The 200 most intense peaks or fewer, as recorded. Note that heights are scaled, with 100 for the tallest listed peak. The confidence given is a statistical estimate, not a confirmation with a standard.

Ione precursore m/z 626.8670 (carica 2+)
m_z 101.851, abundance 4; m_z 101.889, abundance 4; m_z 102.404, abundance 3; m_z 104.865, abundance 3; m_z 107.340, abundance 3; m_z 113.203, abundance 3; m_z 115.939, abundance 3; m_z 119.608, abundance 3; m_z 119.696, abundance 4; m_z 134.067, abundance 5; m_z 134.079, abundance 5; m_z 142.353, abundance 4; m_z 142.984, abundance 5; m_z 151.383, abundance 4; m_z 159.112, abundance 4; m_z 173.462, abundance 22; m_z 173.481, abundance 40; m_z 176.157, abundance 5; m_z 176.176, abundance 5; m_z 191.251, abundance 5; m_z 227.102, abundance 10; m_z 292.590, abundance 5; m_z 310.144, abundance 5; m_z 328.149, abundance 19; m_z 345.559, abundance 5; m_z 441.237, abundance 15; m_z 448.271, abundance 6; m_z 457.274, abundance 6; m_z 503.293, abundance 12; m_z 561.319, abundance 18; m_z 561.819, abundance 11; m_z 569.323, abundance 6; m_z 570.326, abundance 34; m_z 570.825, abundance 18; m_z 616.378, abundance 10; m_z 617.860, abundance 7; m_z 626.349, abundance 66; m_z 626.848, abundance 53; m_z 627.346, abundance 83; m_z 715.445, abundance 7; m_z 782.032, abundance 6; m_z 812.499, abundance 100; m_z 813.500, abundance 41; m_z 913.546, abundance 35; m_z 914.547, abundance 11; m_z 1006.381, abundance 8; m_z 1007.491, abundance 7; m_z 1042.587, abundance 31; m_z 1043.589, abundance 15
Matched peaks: 503.293 = y4, 616.378 = y5 +I, 715.445 = y6 +V, 812.499 = y7 +P, 913.546 = y8 +T, 457.274 = y8^2, 1042.587 = y9 +E, 570.326 = y10^2 +P, 441.237 = b4, 448.271 = y8-H2O^2, 561.319 = y10-H2O^2, 617.860 = precursor-H2O^2, 227.102 = internal PE, 328.149 = internal PET, 561.819 = y10-H2O^2 iso1, 570.825 = y10^2 iso1, 813.500 = y7 iso1, 914.547 = y8 iso1, 1043.589 = y9 iso1
Top hit: LPETPVIVQTR (high, 99%)
Molecular formula: C56H97N15O17 | Theoretical neutral mass: 1251.7187 Da | Explained intensity: 52% | Backbone bonds with an ion: 7 of 10 | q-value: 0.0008 | Observed mass: 1251.719 Da | Stretches of unproven order: V8-R11

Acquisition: organism=Schizosaccharomyces japonicus. The sample: material: vegetative cells; genotype: parental strain (untagged); treatment: no bait (parental control); extract: streptavidin enrichment of biotinylated proteins. The protein sample was treated with trypsin for digestion. The fragmentation method was HCD, and the measurements were made on Orbitrap Fusion.